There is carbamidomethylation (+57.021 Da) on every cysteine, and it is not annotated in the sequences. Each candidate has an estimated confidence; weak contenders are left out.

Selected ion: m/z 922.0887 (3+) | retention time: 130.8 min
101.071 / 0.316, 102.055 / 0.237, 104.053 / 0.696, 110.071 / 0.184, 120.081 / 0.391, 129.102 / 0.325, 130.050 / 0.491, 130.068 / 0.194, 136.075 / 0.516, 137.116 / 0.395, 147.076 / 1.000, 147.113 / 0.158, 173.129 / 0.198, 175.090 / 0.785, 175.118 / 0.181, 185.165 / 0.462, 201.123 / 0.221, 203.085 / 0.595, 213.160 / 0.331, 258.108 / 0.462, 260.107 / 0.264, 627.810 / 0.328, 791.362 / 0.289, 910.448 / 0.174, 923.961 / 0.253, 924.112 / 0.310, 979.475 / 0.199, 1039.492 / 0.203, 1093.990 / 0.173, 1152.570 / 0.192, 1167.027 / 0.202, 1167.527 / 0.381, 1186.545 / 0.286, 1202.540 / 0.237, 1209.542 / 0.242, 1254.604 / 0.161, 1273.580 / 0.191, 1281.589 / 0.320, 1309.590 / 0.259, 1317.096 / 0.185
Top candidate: MAGTAFDFENMKRKQN[Deamidated]DVFGEAEQ
Certainty: 0.40
Lower-ranked matches: MAGTAFDFEN[Deamidated]MKRKQNDVFGEAEQ, 0.25; MAGTAFDFENMKRKQ[Deamidated]NDVFGEAEQ, 0.20
Species: Homo sapiens
Measured neutral mass: 2763.244 Da
Peak labels, taking the likeliest candidate:
101.071 / 0.316 imm Q, 102.055 / 0.237 imm E, 104.053 / 0.696 imm M, 110.071 / 0.184 ?, 120.081 / 0.391 imm F, 129.102 / 0.325 ?, 130.050 / 0.491 y(1)-NH3, 130.068 / 0.194 ?, 136.075 / 0.516 ?, 137.116 / 0.395 ?, 147.076 / 1.000 y(1), 147.113 / 0.158 ?, 173.129 / 0.198 ?, 175.090 / 0.785 a(2), 175.118 / 0.181 ?, 185.165 / 0.462 ?, 201.123 / 0.221 ?, 203.085 / 0.595 b(2), 213.160 / 0.331 ?, 258.108 / 0.462 y(2)-H2O, 260.107 / 0.264 b(3), 627.810 / 0.328 ?, 791.362 / 0.289 ?, 910.448 / 0.174 ?, 923.961 / 0.253 ?, 924.112 / 0.310 ?, 979.475 / 0.199 ?, 1039.492 / 0.203 ?, 1093.990 / 0.173 ?, 1152.570 / 0.192 ?, 1167.027 / 0.202 y(19)++, 1167.527 / 0.381 y(19)++ iso1, 1186.545 / 0.286 ?, 1202.540 / 0.237 y(20)++, 1209.542 / 0.242 b(21)++, 1254.604 / 0.161 ?, 1273.580 / 0.191 ?, 1281.589 / 0.320 y(22)++, 1309.590 / 0.259 b(23)++, 1317.096 / 0.185 y(23)++

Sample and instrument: Origin (species): Homo sapiens. Recorded for this sample: material: prostate tissue (FFPE radical prostatectomy); extract: whole cell protein extract, SAX fractionated; method: Super-SILAC spike-in reference, Q Exactive. Which fragmentation method? HCD.